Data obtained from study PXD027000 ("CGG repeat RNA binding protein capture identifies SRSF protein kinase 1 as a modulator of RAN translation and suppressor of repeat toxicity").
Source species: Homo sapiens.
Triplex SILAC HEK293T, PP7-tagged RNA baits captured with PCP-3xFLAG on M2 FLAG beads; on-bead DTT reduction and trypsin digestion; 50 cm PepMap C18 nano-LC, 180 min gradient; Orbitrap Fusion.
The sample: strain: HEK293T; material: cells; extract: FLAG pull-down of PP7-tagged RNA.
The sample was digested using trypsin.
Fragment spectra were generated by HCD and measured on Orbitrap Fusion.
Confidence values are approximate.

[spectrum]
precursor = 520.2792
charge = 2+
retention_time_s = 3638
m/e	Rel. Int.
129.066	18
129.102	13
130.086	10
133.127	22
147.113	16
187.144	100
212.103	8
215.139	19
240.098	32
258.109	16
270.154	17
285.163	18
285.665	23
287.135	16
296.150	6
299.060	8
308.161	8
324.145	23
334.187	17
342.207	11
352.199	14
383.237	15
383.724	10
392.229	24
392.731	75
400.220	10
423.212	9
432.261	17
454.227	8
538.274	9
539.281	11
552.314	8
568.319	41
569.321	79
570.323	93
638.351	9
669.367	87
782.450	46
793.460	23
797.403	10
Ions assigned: 270.154 is y2 +DK[Label:13C(6)15N(2)] | 383.237 is y3 +I | 568.319 is y5 +GQ | 669.367 is y6 +T | 782.450 is y7 +I | 258.109 is b2 +EQ | 240.098 is b2-H2O | 454.227 is b4-H2O | 287.135 is TGQ internal | 400.220 is QITG internal
Candidates, best first: {"EQITGQIDK[Label:13C(6)15N(2)]": 0.99}
Modified residues: a heavy SILAC label on K9
Theoretical neutral mass: 1038.5437 Da
Precursor error: +0.2 ppm
Bonds covered: 5 of 8
Protein: E3 ubiquitin-protein ligase RBBP6 (RBBP6, Q7Z6E9)
Residues: 1601-1609
Organism: Homo sapiens
Residues whose order the peaks leave open: E1-Q2, G5-Q6, D8-K9